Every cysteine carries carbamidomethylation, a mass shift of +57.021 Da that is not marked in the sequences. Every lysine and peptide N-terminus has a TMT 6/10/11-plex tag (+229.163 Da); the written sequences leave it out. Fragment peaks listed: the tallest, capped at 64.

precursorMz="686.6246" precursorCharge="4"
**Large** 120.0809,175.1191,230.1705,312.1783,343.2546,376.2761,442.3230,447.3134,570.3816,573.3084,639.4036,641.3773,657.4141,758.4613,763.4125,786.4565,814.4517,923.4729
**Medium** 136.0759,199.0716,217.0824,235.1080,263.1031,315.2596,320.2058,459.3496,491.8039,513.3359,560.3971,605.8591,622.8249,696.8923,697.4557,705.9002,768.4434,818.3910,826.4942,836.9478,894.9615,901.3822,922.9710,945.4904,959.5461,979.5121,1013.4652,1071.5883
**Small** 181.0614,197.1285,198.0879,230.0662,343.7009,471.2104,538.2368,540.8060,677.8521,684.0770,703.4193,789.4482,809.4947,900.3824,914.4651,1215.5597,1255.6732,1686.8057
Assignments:
120.0809	immonium F
199.0716	internal-SE-H2O
217.0824	internal-SE
230.1705	tag ion
235.1080	internal-DF-CO
263.1031	internal-DF
315.2596	a(1)
343.2546	b(1)
376.2761	y(1)
442.3230	b(2)
447.3134	y(2)
491.8039	y(6)(2+)
538.2368	internal-DREH
540.8060	y(7)-NH3(2+)
560.3971	y(3)
570.3816	b(3)
605.8591	y(8)(2+)
639.4036	b(4)-H2O
641.3773	y(9)(2+)
657.4141	b(4)
696.8923	y(10)-H2O(2+)
697.4557	y(4)
705.9002	y(10)(2+)
758.4613	a(5)
763.4125	y(11)(2+)
768.4434	b(5)-H2O
786.4565	b(5)
826.4942	y(5)
836.9478	y(12)(2+)
914.4651	y(14)-NH3(2+)
922.9710	y(14)(2+)
923.4729	y(14)(2+) isotope
979.5121	y(15)(2+)
1071.5883	b(8)
Best hit: IVQSEIGDFDEALDREHLAK
Posterior probability: 99%
PTMs: only the fixed ones
Molecular formula: C115[13C]8H197N29[15N]2O39
Precursor error: +3.6 ppm
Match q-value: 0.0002
Source protein: FERM, ARHGEF and pleckstrin domain-containing protein 1 (Farp1, F8VPU2)
Protein positions: 163-182
Species: Mus musculus
Peptide ends: one end was not made by the enzyme
Order not shown by the fragments: G7-D8, L13-D14

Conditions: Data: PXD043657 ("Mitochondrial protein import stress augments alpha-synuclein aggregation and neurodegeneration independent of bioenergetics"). Sample species: Mus musculus. Cleaved with trypsin. The experiment used Orbitrap Fusion Lumos as its mass spectrometer.